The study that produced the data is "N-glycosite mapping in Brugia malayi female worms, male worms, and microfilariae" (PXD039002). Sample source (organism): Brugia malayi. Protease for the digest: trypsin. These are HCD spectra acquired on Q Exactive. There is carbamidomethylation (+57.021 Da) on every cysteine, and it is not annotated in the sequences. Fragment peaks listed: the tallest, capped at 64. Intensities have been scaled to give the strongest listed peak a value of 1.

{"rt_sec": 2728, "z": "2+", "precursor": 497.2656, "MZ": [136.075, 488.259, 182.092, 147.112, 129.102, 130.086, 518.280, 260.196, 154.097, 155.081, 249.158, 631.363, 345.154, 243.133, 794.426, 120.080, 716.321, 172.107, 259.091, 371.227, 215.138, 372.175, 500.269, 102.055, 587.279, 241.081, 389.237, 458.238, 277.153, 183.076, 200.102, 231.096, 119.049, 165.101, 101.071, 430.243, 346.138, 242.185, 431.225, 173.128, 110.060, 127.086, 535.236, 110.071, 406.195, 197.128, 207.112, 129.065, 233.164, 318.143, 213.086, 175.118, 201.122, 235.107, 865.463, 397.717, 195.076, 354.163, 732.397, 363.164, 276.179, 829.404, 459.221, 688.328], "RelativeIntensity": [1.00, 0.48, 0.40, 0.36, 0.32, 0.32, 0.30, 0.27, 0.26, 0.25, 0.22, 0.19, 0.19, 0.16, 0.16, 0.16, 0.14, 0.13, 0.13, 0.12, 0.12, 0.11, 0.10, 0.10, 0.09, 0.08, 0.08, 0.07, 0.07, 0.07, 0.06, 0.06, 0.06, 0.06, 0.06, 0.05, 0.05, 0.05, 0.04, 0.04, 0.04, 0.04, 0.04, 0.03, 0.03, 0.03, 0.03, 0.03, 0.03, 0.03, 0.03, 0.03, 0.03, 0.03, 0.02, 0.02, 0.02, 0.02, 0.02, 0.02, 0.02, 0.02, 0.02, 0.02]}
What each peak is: Y immonium at 136.075; p-H2O^2 at 488.259; b2-H2O at 182.092; y1 at 147.112; y1-H2O at 129.102; y1-NH3 at 130.086; y4 at 518.280; y2 at 260.196; internal YI-CO at 249.158; y5 at 631.363; b3-H2O at 345.154; internal IE at 243.133; y6 at 794.426; b6-H2O at 716.321; a2 at 172.107; internal EE at 259.091; y3-H2O at 371.227; internal IE-CO at 215.138; internal IEE at 372.175; y4-H2O at 500.269; E immonium at 102.055; b5-H2O at 587.279; internal EE-H2O at 241.081; y3 at 389.237; b4-H2O at 458.238; internal YI at 277.153; b2-NH3 at 183.076; b2 at 200.102; internal EE-CO at 231.096; a1 at 101.071; b3-NH3 at 346.138; y2-H2O at 242.185; internal YIEE at 535.236; internal YIE at 406.195; internal AY-CO at 207.112; internal AY at 235.107; y7 at 865.463; y6^2 at 397.717; internal IEE-H2O at 354.163; b3 at 363.164; b7-H2O at 829.404; b4-NH3 at 459.221
Peptide: QAYIEELK (99%)
PTMs: none; Theoretical neutral mass: 992.5179 Da; Precursor error: -1.2 ppm; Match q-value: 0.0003; Measured neutral mass: 992.517 Da; Stretches of unproven order: none